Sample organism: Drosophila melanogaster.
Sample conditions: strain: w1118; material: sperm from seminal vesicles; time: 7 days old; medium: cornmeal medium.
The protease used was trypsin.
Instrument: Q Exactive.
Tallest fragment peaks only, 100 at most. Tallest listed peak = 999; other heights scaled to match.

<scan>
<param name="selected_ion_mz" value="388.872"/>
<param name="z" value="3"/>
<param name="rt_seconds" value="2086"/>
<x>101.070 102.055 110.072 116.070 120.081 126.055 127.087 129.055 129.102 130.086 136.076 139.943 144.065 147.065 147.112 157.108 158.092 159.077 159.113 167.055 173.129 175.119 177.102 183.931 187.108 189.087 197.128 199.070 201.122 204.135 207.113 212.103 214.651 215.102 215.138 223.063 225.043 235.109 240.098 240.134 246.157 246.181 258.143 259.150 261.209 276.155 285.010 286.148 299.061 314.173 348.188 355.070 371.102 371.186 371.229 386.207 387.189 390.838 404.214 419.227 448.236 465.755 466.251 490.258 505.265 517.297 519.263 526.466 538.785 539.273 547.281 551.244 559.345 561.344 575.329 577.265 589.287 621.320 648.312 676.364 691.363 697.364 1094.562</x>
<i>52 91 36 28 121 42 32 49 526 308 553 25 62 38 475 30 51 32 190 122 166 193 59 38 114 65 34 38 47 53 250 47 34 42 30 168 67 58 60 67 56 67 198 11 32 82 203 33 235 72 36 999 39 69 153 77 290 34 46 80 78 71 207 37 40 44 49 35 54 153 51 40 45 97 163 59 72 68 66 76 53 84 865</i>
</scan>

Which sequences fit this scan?
AYRQELQEK (99%)

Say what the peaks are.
{"y1": 147.112, "y2": 276.155, "y3": 404.214, "y4": 517.297, "y4(2+)": 259.150, "y7(2+)": 465.755, "y8(2+)": 547.281, "b2": 235.109, "b4": 519.263, "b5": 648.312, "y1-H2O": 129.102, "y1-NH3": 130.086, "y2-H2O": 258.143, "y3-H2O": 386.207, "y3-NH3": 387.189, "a2": 207.113, "immonium Q": 101.070, "immonium E": 102.055, "immonium Y": 136.076}